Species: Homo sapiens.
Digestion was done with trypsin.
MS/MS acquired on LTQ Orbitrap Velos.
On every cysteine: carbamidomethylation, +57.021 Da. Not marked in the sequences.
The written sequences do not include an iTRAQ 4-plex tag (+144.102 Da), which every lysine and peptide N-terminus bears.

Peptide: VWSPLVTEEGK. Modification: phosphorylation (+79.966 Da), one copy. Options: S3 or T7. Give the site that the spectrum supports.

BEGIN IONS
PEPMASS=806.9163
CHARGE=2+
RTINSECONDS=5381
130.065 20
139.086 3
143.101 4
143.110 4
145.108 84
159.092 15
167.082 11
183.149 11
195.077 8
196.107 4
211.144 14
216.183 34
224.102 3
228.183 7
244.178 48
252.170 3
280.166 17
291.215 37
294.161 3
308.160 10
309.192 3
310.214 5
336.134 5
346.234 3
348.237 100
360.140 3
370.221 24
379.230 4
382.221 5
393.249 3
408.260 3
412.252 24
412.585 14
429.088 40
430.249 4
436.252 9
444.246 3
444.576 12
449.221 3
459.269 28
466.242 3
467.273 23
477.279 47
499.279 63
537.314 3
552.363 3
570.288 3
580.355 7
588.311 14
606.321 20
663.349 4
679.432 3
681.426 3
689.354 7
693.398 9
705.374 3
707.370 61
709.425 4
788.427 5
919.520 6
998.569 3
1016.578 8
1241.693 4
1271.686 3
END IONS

The evidence from y5+ at 707.370, y7+ at 919.520 and y8+ at 1016.578 fits S3 and not T7. The site is S3, that is, VWS[Phospho]PLVTEEGK.

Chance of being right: 99%
Peak annotations: whole tag 145.108; immonium W 159.092; int(PL-CO) 183.149; int(PL) 211.144; a1+ 216.183; b1+ 244.178; y1+ 291.215; int(PLV) 310.214; y2+ 348.237; int(TEE) 360.140; y3-H2O+ 459.269; y3+ 477.279; b3-H3PO4+ 499.279; y4-H2O+ 588.311; y4+ 606.321; y5-H2O+ 689.354; y5+ 707.370; y6-H2O+ 788.427; y7+ 919.520; y8-H2O+ 998.569; y8+ 1016.578; y10-H3PO4+ 1271.686